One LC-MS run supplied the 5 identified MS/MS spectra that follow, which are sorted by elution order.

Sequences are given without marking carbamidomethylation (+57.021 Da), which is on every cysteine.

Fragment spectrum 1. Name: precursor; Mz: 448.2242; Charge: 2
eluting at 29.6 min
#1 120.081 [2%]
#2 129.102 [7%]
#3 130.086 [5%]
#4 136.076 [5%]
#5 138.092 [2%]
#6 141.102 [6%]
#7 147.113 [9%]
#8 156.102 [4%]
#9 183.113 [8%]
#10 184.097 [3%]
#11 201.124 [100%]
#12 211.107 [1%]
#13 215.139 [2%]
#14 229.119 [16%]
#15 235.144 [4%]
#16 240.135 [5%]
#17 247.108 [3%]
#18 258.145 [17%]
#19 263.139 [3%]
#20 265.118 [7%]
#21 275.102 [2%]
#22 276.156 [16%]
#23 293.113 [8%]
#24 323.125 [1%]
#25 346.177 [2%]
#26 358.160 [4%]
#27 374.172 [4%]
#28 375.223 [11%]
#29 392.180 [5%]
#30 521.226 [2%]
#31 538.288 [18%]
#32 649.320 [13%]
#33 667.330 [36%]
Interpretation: DLQ[Deamidated]YVEK (99%)
Elemental formula: C40H62N8O15
Theoretical neutral mass: 894.4335 Da
Error: +0.4 ppm
Protein: Noelin (OLFM1, Q99784)
Identified fragments:
* 147.113 = y1
* 276.156 = y2
* 375.223 = y3
* 538.288 = y4
* 667.330 = y5
* 229.119 = b2
* 358.160 = b3
* 521.226 = b4
* 129.102 = y1-H2O
* 130.086 = y1-NH3
* 258.145 = y2-H2O
* 649.320 = y5-H2O
* 211.107 = b2-H2O
* 201.124 = a2
* 235.144 = internal YV-CO
* 263.139 = internal YV
* 265.118 = internal Q[Deamidated]Y-CO
* 293.113 = internal Q[Deamidated]Y
* 392.180 = internal Q[Deamidated]YV
* 136.076 = immonium Y

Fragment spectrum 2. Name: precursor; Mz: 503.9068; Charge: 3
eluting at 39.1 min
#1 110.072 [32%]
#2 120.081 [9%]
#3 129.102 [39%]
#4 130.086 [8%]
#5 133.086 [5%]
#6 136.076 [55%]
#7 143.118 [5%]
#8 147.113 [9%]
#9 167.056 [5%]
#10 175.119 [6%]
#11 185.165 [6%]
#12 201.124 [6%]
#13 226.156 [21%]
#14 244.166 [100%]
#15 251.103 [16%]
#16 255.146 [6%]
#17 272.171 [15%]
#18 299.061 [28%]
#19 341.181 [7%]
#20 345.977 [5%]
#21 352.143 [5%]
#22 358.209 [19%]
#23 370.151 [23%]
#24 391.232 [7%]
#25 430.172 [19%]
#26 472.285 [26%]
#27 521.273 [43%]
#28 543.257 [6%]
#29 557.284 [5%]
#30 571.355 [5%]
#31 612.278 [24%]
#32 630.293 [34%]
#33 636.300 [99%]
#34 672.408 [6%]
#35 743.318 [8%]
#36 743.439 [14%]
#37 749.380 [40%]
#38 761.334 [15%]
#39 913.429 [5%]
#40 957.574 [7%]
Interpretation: [Acetyl]-YSHISMLDYNPK (99%)
Elemental formula: C68H100N16O21S
Theoretical neutral mass: 1508.6970 Da
Error: +1.1 ppm
Protein: Noelin (OLFM1, Q99784)
Identified fragments:
* 147.113 = y1
* 244.166 = y2
* 358.209 = y3
* 521.273 = y4
* 636.300 = y5
* 749.380 = y6
* 430.172 = b3
* 543.257 = b4
* 630.293 = b5
* 761.334 = b6
* 129.102 = y1-H2O
* 130.086 = y1-NH3
* 226.156 = y2-H2O
* 341.181 = y3-NH3
* 612.278 = b5-H2O
* 743.318 = b6-H2O
* 201.124 = internal IS
* 110.072 = immonium H
* 136.076 = immonium Y

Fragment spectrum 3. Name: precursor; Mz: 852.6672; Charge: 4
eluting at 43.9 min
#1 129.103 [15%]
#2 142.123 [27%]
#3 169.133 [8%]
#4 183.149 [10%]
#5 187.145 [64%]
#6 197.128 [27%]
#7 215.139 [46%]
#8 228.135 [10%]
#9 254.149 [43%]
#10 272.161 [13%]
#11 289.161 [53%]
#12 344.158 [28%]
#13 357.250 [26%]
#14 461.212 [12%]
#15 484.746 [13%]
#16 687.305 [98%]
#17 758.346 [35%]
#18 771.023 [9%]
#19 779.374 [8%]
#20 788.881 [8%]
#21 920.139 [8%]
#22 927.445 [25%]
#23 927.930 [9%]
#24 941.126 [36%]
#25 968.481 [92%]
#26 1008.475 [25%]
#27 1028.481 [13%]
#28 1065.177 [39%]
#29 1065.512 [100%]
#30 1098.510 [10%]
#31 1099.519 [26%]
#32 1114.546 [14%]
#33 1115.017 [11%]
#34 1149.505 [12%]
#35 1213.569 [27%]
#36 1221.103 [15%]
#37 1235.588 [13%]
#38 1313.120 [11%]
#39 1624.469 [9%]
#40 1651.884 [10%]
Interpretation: LTGISDPVTVKTSGSRFGSWM[Oxidation]TDPLAPEGDNR (90%)
Elemental formula: C146H231N41O51S
Theoretical neutral mass: 3406.6463 Da
Error: -1.9 ppm
Protein: Noelin (OLFM1, Q99784)
Identified fragments:
* 289.161 = y2
* 461.212 = y4
* 687.305 = y6
* 344.158 = y6^2+
* 758.346 = y7
* 968.481 = y9
* 484.746 = y9^2+
* 1098.510 = y20^2+
* 1313.120 = y24^2+
* 941.126 = y26^3+
* 1008.475 = y28^3+
* 1065.177 = y30^3+
* 215.139 = b2
* 272.161 = b3
* 1065.512 = y10-H2O
* 197.128 = b2-H2O
* 254.149 = b3-H2O
* 187.145 = a2

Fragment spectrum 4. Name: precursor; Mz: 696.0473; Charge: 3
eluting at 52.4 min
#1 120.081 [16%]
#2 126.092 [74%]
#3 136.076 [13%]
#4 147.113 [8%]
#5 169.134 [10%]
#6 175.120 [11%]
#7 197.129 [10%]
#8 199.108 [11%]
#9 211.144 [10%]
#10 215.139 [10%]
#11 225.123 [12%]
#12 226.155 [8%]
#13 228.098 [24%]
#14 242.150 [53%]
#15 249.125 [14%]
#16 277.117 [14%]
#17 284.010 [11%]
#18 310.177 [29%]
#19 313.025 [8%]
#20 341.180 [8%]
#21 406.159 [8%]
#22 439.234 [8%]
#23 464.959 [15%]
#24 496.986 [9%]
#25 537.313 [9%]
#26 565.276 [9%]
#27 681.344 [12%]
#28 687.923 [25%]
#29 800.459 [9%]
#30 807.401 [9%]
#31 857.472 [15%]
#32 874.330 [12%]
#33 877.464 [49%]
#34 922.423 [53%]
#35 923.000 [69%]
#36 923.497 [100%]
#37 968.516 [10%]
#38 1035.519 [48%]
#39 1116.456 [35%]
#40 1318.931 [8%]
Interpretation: [Acetyl]-AKMDELRPLIPVLEEYK (90%)
Elemental formula: C95H156N22O28S
Theoretical neutral mass: 2085.1180 Da
Error: +1.0 ppm
Protein: Noelin (OLFM1, Q99784)
Identified fragments:
* 147.113 = y1
* 310.177 = y2
* 681.344 = y5
* 341.180 = y5^2+
* 877.464 = y7
* 439.234 = y7^2+
* 857.472 = y14^2+
* 923.000 = y15^2+
* 242.150 = b2
* 225.123 = b2-NH3
* 136.076 = immonium Y
* 923.497 = y15^2+ M+1

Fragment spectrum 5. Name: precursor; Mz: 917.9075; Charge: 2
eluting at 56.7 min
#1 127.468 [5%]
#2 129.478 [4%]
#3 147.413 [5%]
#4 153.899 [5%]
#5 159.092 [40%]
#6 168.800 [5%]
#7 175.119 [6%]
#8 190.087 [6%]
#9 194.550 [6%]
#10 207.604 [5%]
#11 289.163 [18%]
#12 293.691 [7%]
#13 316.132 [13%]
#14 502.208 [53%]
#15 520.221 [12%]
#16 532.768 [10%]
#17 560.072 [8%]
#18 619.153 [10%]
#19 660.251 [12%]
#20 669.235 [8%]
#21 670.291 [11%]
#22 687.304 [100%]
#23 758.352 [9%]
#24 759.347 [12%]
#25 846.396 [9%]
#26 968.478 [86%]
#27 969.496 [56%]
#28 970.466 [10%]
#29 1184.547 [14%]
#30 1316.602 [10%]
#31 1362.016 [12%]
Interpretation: [Acetyl]-FGSWMTDPLAPEGDNR (99%)
Elemental formula: C80H115N21O27S
Theoretical neutral mass: 1833.7992 Da
Error: +0.7 ppm
Protein: Noelin (OLFM1, Q99784)
Identified fragments:
* 175.119 = y1
* 289.163 = y2
* 687.304 = y6
* 758.352 = y7
* 968.478 = y9
* 1184.547 = y11
* 190.087 = b1
* 520.221 = b4
* 670.291 = y6-NH3
* 316.132 = b3-H2O
* 502.208 = b4-H2O
* 159.092 = immonium W

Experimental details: The sample analysed here came from Homo sapiens. The proteins had been digested by trypsin. How were the ions fragmented? By HCD.